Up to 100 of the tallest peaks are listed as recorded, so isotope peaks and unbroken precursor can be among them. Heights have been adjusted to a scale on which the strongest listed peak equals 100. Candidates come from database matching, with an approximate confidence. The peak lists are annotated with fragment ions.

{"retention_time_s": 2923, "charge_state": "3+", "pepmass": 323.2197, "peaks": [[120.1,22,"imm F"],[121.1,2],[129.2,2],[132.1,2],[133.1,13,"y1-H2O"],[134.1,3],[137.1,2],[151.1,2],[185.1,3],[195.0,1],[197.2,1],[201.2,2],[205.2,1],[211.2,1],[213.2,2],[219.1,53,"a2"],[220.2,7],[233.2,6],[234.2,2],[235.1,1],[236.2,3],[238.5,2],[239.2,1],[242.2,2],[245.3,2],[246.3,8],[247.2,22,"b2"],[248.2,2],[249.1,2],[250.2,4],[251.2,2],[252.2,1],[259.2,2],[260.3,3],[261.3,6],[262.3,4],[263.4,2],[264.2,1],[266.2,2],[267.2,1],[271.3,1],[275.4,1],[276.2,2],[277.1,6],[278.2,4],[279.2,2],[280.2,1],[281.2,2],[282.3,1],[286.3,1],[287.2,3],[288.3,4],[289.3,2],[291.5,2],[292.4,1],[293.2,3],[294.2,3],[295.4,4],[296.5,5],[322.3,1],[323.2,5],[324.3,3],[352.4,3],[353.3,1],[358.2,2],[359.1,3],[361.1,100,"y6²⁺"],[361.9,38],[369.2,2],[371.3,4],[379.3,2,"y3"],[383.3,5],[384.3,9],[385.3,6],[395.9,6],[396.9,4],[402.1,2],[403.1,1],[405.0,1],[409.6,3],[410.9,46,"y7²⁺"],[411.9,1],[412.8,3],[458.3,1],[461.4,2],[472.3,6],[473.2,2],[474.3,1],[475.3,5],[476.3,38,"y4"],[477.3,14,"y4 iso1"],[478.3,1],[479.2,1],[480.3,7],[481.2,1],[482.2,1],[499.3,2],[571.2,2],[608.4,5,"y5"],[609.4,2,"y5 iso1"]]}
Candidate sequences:
1) FVIK[Label:2H(4)]PIDK[Label:2H(4)], 0.99
Precursor error: +2.0 ppm; Share of listed intensity explained: 54%; Backbone bonds with an ion: 5 of 7

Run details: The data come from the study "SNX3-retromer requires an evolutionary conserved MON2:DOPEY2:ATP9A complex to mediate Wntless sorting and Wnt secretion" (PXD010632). Derived from Homo sapiens. Digest: trypsin. These are CID spectra acquired on LTQ Orbitrap Velos. The fragment scans are low resolution (about ±0.5 m/z).